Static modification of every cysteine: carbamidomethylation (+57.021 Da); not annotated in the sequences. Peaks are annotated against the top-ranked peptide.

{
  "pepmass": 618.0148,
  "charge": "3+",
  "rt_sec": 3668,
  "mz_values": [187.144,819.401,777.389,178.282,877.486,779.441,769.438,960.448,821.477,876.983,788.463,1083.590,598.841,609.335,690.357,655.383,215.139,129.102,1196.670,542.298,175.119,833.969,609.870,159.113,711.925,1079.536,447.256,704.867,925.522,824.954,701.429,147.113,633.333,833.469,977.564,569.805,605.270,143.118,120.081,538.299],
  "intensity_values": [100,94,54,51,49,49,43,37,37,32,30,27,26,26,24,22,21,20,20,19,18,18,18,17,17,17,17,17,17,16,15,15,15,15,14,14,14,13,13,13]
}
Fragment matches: y1 175.12 | y6 701.43 | y7 788.46 | y8 925.52 | y10 1083.59 | y10^2 542.30 | y11 1196.67 | y11^2 598.84 | y12^2 655.38 | y13^2 711.93 | y15^2 833.47 | y16^2 876.98 | b7 769.44 | y15-NH3^2 824.95 | a2 159.11 | y15^2 M+1 833.97 | y16^2 M+1 877.49
Likeliest peptide: VSQDLLLSAHSTLQLAR (99%)
PTMs: none
Chemical formula: C80H138N24O26
Theoretical neutral mass: 1851.0214 Da
Precursor mass error: +0.6 ppm
Matched intensity: 37%
Bond coverage: 10 of 16
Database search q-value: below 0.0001
Source protein: AP-4 complex accessory subunit RUSC2 (RUSC2, Q8N2Y8)
Protein's organism: Homo sapiens
Order taken from the database: Q3-D4, S8-A9, T12-A16

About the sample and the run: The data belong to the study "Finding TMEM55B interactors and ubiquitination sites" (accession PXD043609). Species of origin: Homo sapiens. Experimental condition: strain: U2OS; material: cells; genotype: overexpression of TMEM55B-GFP; extract: GFP immunoprecipitation, gel bands. Digestion: trypsin. Fragment spectra were generated by HCD and measured on Orbitrap Fusion Lumos.